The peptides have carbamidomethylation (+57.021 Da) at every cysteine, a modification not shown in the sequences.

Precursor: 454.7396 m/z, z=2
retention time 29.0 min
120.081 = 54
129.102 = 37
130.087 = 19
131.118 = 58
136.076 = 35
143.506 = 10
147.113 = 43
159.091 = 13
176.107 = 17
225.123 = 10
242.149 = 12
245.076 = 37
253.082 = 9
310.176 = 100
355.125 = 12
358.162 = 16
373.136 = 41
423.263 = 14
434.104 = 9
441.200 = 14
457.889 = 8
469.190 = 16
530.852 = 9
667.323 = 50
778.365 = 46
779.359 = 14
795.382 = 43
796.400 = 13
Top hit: LQDEIYK
Est. probability: 99%
Other candidates: n/a
PTMs: none
Chemical formula: C41H65N9O14
Calculated mass: 907.4651 Da
Mass error: -0.5 ppm
Matched intensity: 70%
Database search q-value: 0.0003
Taxon: Bacillus amyloliquefaciens
Order not fixed by the main ion series: D3-E4
Peak assignments: y1 (147.113); y2 (310.176); y3 (423.263); y5 (667.323); y6 (795.382); b2 (242.149); y1-H2O (129.102); y1-NH3 (130.087); y6-NH3 (778.365); b2-NH3 (225.123); b4-NH3 (469.190); internal-DE (245.076); internal-QDE-H2O (355.125); internal-DEI (358.162); internal-QDE (373.136); imm(Y) (136.076)

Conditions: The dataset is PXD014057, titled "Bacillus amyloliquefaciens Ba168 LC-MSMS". Origin (species): Bacillus amyloliquefaciens. Sample details: strain: Ba168 (CGMCC 6462); material: culture supernatant proteins; medium: inorganic nitrogen medium (glucose, ammonium sulfate); time: 72 h; extract: ammonium sulfate precipitate, tryptic digest. Digest: trypsin. Mass spectrometer used: Q Exactive.